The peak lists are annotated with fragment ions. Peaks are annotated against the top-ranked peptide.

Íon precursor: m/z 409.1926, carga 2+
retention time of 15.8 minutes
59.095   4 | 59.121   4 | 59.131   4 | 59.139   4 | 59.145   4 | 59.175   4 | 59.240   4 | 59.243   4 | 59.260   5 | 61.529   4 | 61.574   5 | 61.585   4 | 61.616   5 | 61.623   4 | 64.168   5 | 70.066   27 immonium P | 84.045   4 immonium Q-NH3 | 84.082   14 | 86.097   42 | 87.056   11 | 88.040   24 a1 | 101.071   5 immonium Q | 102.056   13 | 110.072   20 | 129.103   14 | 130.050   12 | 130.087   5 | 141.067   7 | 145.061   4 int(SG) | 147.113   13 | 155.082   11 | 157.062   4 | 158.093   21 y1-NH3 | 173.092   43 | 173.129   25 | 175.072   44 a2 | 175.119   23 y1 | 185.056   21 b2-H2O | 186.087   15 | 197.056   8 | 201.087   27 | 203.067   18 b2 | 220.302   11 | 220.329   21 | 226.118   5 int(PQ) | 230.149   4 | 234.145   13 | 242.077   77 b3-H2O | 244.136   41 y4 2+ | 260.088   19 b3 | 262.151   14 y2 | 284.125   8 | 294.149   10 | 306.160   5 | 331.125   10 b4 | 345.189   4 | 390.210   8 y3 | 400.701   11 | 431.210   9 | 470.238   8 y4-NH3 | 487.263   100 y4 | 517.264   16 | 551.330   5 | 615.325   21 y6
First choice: DSGAPQSR
Probability correct: 99%
Precursor error: -2.4 ppm; Share of listed intensity explained: 52%; Cleavages seen: 6 of 7; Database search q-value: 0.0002; Protein match: Eukaryotic translation initiation factor 3 subunit A (eIF3a, Q9VN25); Observed mass: 816.371 Da; Order taken from the database: D1-S2

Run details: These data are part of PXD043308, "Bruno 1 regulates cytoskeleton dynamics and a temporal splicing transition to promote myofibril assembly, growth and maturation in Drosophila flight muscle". The sample was sourced from Drosophila melanogaster. Recorded for this sample: material: flight muscle. Proteins were proteolysed with trypsin. Precursors were fragmented using HCD; instrument: Q Exactive HF.